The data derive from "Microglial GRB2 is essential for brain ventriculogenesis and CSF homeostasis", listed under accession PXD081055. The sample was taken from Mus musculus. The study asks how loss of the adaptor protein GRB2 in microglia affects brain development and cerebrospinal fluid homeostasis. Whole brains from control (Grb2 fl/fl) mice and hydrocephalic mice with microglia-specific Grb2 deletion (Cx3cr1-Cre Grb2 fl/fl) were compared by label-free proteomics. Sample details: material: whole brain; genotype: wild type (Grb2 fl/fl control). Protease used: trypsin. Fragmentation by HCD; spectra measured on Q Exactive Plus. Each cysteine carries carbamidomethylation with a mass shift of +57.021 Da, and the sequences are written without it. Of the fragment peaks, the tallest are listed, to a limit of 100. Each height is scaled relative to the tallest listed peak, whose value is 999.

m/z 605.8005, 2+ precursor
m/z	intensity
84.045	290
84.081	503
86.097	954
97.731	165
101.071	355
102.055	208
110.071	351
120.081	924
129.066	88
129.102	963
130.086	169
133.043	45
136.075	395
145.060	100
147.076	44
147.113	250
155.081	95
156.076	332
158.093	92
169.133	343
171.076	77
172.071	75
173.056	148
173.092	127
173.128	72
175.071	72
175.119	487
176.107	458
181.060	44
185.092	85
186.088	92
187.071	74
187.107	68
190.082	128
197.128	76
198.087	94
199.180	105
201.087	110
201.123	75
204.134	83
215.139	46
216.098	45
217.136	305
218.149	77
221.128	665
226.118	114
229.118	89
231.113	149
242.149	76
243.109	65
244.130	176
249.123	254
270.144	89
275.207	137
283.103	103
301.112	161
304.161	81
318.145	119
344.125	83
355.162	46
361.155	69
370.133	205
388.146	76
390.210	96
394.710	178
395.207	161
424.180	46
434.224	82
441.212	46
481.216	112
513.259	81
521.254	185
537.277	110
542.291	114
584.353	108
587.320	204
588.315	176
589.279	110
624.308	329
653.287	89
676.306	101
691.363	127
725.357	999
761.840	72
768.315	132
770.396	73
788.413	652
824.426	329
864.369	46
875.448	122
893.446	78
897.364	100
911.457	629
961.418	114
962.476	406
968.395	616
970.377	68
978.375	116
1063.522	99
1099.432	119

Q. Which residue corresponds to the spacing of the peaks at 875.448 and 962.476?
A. Subtraction gives 87.028, which matches the residue mass of serine (S) (87.032).

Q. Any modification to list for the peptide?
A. No reportable modification.

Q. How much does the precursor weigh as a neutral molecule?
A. A neutral mass of 1209.586 Da follows from (m/z − 1.00728) × 2.

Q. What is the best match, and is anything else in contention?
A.
1. FTSSPGLSTEGK (99%)

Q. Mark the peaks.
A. 84.045 (immonium E-H2O), 84.081 (immonium K-NH3), 86.097 (immonium L/I), 102.055 (immonium E), 120.081 (immonium F), 129.102 (y1-H2O), 130.086 (y1-NH3), 147.113 (y1), 187.107 (y2-NH3), 204.134 (y2), 221.128 (a2), 231.113 (b2-H2O), 249.123 (b2), 318.145 (b3-H2O), 394.710 (y8 2+), 434.224 (y4), 521.254 (y5), 691.363 (y7), 770.396 (y8-H2O), 788.413 (y8), 875.448 (y9), 962.476 (y10), 1063.522 (y11)